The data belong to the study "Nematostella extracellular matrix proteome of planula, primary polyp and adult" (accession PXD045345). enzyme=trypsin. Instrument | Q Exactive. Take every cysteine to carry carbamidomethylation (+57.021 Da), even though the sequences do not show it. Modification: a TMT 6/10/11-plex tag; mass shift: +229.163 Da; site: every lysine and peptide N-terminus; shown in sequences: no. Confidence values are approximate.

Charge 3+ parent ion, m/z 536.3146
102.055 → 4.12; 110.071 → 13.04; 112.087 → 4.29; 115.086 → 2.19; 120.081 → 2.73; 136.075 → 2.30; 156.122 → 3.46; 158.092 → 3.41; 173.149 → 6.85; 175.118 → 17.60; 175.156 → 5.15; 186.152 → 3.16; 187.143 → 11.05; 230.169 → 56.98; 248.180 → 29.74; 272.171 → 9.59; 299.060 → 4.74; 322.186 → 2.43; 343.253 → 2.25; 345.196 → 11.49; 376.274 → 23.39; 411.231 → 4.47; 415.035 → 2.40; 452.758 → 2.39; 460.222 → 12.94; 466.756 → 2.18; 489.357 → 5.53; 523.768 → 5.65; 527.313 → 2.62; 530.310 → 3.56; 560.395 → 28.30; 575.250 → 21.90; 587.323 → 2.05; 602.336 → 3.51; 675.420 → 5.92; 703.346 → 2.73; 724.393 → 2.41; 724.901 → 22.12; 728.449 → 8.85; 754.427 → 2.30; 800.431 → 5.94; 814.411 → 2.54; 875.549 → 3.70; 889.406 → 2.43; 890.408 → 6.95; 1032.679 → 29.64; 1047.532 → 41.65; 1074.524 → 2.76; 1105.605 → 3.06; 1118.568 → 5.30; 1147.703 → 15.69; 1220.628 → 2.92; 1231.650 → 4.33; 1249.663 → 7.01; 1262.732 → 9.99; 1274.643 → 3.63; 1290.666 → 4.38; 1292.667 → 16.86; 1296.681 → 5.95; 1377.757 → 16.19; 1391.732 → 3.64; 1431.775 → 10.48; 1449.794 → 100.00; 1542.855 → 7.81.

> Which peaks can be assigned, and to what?
376.27: y1 +K, 489.36: y2 +L, 560.40: y3 +A, 675.42: y4 +D, 1032.68: y5 +K, 1147.70: y6 +D, 1262.73: y7 +D, 345.20: b1 +D, 460.22: b2 +D, 575.25: b3 +D, 466.76: b4++ +K, 1047.53: b5 +D, 1118.57: b6 +A, 1231.65: b7 +L, 530.31: prec-H2O+++, 703.35: int. DDKD, 230.17: tag ion

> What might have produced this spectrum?
DDDKDALK 99%

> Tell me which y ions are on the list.
y1, y2, y3, y4, y5, y6 and y7.

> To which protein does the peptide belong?
Wiskott-Aldrich syndrome protein family member (NEMVEDRAFT_v1g129274, A7SRY9), residues 142 to 149.

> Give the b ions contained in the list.
b1, b2, b3, b4, b5, b6 and b7.

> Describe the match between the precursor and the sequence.
The expected m/z is 536.3134, making the error +2.3 ppm.